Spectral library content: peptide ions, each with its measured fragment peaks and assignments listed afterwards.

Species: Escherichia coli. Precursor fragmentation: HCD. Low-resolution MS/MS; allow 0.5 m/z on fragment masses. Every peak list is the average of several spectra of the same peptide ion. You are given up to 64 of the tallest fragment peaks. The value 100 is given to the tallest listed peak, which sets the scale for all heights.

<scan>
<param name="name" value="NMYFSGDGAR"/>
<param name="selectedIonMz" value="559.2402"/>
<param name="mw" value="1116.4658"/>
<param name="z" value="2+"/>
<ms2>
<pt mz="201.11" intensity="4"/>
<pt mz="218.17" intensity="46" annotation="a2"/>
<pt mz="219.21" intensity="3"/>
<pt mz="227.19" intensity="2"/>
<pt mz="229.07" intensity="6"/>
<pt mz="232.22" intensity="3"/>
<pt mz="246.16" intensity="25" annotation="b2 or y2"/>
<pt mz="247.13" intensity="3"/>
<pt mz="267.14" intensity="5"/>
<pt mz="268.14" intensity="3"/>
<pt mz="283.13" intensity="7"/>
<pt mz="286.23" intensity="3" annotation="y3-NH3"/>
<pt mz="288.30" intensity="2"/>
<pt mz="295.23" intensity="3"/>
<pt mz="303.26" intensity="39" annotation="y3"/>
<pt mz="304.22" intensity="6"/>
<pt mz="305.14" intensity="3"/>
<pt mz="311.20" intensity="3"/>
<pt mz="350.24" intensity="7"/>
<pt mz="375.16" intensity="5"/>
<pt mz="391.19" intensity="3" annotation="b3-H2O"/>
<pt mz="392.21" intensity="6" annotation="b3-NH3"/>
<pt mz="401.23" intensity="3" annotation="y4-NH3"/>
<pt mz="409.23" intensity="26" annotation="b3"/>
<pt mz="410.27" intensity="4" annotation="b3 isotope"/>
<pt mz="418.29" intensity="3" annotation="y4"/>
<pt mz="419.35" intensity="3"/>
<pt mz="432.36" intensity="3"/>
<pt mz="458.29" intensity="3" annotation="y5-NH3"/>
<pt mz="475.27" intensity="15" annotation="y5"/>
<pt mz="476.34" intensity="3" annotation="y5 isotope"/>
<pt mz="502.41" intensity="3"/>
<pt mz="507.37" intensity="3"/>
<pt mz="510.33" intensity="3"/>
<pt mz="541.49" intensity="3"/>
<pt mz="544.40" intensity="3" annotation="y6-H2O"/>
<pt mz="545.35" intensity="4" annotation="y6-NH3"/>
<pt mz="547.27" intensity="3"/>
<pt mz="561.40" intensity="3"/>
<pt mz="562.29" intensity="52" annotation="y6"/>
<pt mz="563.29" intensity="12" annotation="y6 isotope"/>
<pt mz="645.42" intensity="6"/>
<pt mz="646.39" intensity="5"/>
<pt mz="691.40" intensity="4" annotation="y7-H2O"/>
<pt mz="692.38" intensity="4" annotation="y7-NH3"/>
<pt mz="699.47" intensity="3"/>
<pt mz="709.40" intensity="87" annotation="y7"/>
<pt mz="710.41" intensity="28" annotation="y7 isotope"/>
<pt mz="716.39" intensity="4"/>
<pt mz="831.49" intensity="3"/>
<pt mz="854.47" intensity="4"/>
<pt mz="855.42" intensity="5"/>
<pt mz="872.46" intensity="100" annotation="y8"/>
<pt mz="873.43" intensity="44" annotation="y8 isotope"/>
<pt mz="874.48" intensity="4"/>
<pt mz="890.47" intensity="10"/>
<pt mz="891.42" intensity="5"/>
<pt mz="946.44" intensity="4"/>
<pt mz="947.43" intensity="3"/>
<pt mz="1003.46" intensity="3" annotation="y9"/>
<pt mz="1013.47" intensity="16"/>
<pt mz="1014.50" intensity="9"/>
<pt mz="1017.47" intensity="3"/>
<pt mz="1019.49" intensity="3"/>
</ms2>
</scan>
Conf.: 99%